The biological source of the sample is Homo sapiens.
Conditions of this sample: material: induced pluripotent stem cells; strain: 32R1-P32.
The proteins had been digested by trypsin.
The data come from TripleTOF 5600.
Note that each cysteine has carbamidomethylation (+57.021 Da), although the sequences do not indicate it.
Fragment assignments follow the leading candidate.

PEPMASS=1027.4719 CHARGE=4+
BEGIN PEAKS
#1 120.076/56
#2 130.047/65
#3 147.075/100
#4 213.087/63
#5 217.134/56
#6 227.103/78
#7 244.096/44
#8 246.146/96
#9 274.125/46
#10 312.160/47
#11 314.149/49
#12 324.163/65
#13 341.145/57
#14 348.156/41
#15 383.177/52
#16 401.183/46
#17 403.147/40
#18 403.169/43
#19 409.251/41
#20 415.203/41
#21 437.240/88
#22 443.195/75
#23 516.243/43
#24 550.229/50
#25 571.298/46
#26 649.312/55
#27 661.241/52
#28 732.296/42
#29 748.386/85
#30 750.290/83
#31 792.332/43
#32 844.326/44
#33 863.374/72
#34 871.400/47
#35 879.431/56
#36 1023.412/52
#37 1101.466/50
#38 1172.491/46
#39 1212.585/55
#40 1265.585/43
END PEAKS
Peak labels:
y1 147.075
y2 246.146
internal PPEL 437.240
b7 750.290
internal PDVM 443.195
b8 863.374
internal PQD 341.145
y23^2+ 1212.585
b6-H2O 661.241
b9 1023.412
internal CIE 403.169
internal PFSSP 516.243
b7-H2O 732.296
internal FEA 348.156
b4 403.147
Peptide: ADDTFEALCIEPFSSPPELPDVMKPQDSGSSANEQAVQ (confidence 60%); else something else (confidence 40%)